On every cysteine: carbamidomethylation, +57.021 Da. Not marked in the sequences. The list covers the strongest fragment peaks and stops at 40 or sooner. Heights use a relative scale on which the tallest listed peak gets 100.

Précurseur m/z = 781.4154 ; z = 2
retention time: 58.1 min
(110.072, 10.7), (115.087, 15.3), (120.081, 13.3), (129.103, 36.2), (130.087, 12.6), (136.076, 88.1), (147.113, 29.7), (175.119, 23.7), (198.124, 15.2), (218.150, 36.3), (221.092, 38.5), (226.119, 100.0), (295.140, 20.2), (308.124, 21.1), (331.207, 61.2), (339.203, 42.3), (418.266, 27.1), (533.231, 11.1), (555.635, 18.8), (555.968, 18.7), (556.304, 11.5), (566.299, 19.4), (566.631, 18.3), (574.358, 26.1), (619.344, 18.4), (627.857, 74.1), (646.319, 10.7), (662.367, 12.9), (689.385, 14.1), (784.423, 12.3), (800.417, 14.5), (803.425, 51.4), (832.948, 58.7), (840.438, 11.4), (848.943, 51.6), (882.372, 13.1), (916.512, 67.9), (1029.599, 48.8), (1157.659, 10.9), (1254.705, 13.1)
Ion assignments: 147.113 y1 +K, 218.150 y2 +A, 418.266 y4 +SI, 574.358 y6 +GV, 689.385 y7 +D, 803.425 y8 +N, 916.512 y9 +I, 1029.599 y10 +I, 1157.659 y11 +Q, 1254.705 y12 +P, 627.857 y12++, 221.092 b2 +YG, 308.124 b3 +S, 533.231 b5 +PQ, 646.319 b6 +I, 129.103 y1-H2O, 130.087 y1-NH3, 619.344 y12-NH3++, 662.367 y13-H2O++, 198.124 internal-PQ-CO, 226.119 internal-PQ, 339.203 internal-PQI, 136.076 Imm-Y
Possible peptides:
  YGSPQIINDGVSIAK - 99%
Modifications: none
Chemical formula: C69H112N18O23
Calculated monoisotopic mass: 1560.8148 Da
Error: +0.9 ppm
Explained intensity: 67%
Bonds covered: 11 of 14
Protein match: Chaperonin GroEL, chloroplastic (groEL, D1J773)
Location: 43-57
Order taken from the database: Y1-G2, G10-V11, S12-I13

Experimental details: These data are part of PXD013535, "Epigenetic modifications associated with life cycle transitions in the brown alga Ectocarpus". Sample from Ectocarpus siliculosus. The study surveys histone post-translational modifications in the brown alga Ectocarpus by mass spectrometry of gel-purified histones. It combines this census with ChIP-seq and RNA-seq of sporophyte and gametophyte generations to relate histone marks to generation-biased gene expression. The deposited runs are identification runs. Cleavage enzyme: trypsin. Acquired on Q Exactive HF-X with HCD.